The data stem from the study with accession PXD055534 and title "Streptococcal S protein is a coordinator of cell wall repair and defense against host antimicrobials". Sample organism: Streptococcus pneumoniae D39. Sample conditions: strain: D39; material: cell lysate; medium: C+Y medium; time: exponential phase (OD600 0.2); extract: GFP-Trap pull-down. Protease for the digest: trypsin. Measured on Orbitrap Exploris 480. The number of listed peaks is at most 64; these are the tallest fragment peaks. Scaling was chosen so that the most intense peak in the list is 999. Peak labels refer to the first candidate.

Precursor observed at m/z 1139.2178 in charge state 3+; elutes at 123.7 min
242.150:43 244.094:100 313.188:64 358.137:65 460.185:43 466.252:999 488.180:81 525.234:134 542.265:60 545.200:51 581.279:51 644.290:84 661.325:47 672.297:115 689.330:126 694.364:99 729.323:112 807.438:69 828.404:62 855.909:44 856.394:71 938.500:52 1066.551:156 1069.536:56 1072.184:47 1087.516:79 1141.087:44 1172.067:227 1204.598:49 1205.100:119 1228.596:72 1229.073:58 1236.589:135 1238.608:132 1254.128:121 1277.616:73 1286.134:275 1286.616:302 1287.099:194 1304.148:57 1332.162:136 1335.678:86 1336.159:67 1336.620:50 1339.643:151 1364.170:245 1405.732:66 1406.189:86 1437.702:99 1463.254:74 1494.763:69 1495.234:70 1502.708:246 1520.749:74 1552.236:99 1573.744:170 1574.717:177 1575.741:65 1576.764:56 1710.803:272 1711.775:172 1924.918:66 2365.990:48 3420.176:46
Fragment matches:
m/z 466.252: y4
m/z 581.279: y5
m/z 694.364: y6
m/z 807.438: y7
m/z 938.500: y8
m/z 1066.551: y9
m/z 1238.608: y11
m/z 1339.643: y12
m/z 1502.708: y13
m/z 1573.744: y14
m/z 1710.803: y15
m/z 855.909: y15++
m/z 1924.918: y17
m/z 1172.067: y21++
m/z 1236.589: y22++
m/z 1286.134: y23++
m/z 1335.678: y24++
m/z 1364.170: y25++
m/z 1437.702: y26++
m/z 1552.236: y28++
m/z 313.188: b3
m/z 542.265: b5
m/z 689.330: b6
m/z 661.325: y12-H2O++
m/z 1254.128: y23-CH4SO++
m/z 1277.616: y23-NH3++
m/z 1332.162: y25-CH4SO++
m/z 525.234: b5-NH3
m/z 672.297: b6-NH3
m/z 729.323: b7-NH3
m/z 828.404: b8-NH3
m/z 1575.741: b15-NH3
m/z 1495.234: b28-H2O++
m/z 242.150: internal-LQ
m/z 244.094: internal-QD
m/z 358.137: internal-QDN
Interpretation: ALQDNFGVVEGLM(ox)TTIHAYTGDQMILDGPHR 99%
Modifications: oxidation on M13 | Formula: C148H231N41O48S2 | Error: -0.6 ppm | Cleavages seen: 19 of 30 | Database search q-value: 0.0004 | Organism: Streptococcus pneumoniae